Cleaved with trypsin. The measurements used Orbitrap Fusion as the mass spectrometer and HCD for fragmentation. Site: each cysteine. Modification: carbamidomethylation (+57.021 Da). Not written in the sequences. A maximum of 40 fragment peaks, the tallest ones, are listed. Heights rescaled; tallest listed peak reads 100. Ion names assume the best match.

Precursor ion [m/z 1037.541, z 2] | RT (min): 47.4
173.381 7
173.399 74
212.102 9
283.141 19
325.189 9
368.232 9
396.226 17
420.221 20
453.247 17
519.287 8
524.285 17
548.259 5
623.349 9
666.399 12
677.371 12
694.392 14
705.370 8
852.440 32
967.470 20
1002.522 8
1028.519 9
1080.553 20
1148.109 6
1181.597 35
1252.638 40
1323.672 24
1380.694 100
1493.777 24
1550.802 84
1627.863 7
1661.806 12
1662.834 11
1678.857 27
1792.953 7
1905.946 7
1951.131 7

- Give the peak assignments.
  y4 (420.221) | y5 (519.287) | y6 (705.370) | y7 (852.440) | y8 (967.470) | y9 (1080.553) | y10 (1181.597) | y11 (1252.638) | y12 (1323.672) | y13 (1380.694) | y14 (1493.777) | y15 (1550.802) | y16 (1678.857) | b3 (283.141) | b4 (396.226) | b5 (524.285) | b7 (694.392) | a4 (368.232) | a7 (666.399) | internal-PN (212.102) | internal-PNL (325.189) | internal-PNLQ (453.247) | internal-PNLQGL (623.349)

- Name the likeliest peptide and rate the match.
  APNLQGLGAATIDFWVSTGR, 99%

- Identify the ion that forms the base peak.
  Peak m/z 1380.694 -> y13: the last 13 residues (GAATIDFWVSTGR), charge 1+.

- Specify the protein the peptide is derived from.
  Menaquinol-cytochrome c reductase cytochrome c subunit (qcrC, A0A0D8FWD7), residues 102 to 121.

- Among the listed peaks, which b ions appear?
  b3, b4, b5 and b7.